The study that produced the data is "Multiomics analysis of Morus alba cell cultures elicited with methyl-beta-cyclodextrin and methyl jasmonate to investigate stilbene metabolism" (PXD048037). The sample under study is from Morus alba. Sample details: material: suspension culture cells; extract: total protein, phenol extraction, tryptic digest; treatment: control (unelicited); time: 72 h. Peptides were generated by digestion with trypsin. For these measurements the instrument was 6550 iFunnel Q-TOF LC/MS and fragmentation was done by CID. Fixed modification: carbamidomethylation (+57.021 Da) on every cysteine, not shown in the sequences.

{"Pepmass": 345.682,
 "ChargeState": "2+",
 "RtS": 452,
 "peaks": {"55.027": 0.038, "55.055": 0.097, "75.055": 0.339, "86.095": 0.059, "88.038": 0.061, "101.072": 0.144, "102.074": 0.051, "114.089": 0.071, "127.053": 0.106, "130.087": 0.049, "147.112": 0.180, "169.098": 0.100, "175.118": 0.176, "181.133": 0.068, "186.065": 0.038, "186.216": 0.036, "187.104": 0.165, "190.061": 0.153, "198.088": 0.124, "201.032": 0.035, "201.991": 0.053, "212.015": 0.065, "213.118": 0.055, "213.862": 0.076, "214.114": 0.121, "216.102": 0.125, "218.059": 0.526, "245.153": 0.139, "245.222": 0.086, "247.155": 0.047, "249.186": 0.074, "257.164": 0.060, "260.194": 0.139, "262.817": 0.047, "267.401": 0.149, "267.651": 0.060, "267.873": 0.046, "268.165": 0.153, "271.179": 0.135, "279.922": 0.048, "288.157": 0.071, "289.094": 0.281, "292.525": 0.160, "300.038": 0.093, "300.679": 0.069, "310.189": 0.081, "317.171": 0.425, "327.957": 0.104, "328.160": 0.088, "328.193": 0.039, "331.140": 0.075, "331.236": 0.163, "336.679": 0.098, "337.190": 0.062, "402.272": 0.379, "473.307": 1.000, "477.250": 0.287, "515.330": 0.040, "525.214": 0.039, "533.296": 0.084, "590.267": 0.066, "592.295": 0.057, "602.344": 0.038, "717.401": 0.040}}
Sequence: GCAAALK
Assignment confidence: 0.90
Other candidates: n/a
Mods: only the fixed ones
Elemental formula: C28H51N9O9S
Calculated monoisotopic mass: 689.3530 Da
Matched intensity: 42%
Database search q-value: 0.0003
From protein: Adenosylhomocysteinase (L484_026840, W9R5W4)
Protein positions: 276-282
Neutral mass: 689.349 Da
Assigned peaks:
147.112 y1
260.194 y2
331.236 y3
402.272 y4
473.307 y5
317.171 y6^2+
218.059 b2
289.094 b3
130.087 y1-NH3
190.061 a2
336.679 parent-H2O^2+
86.095 Imm-L/I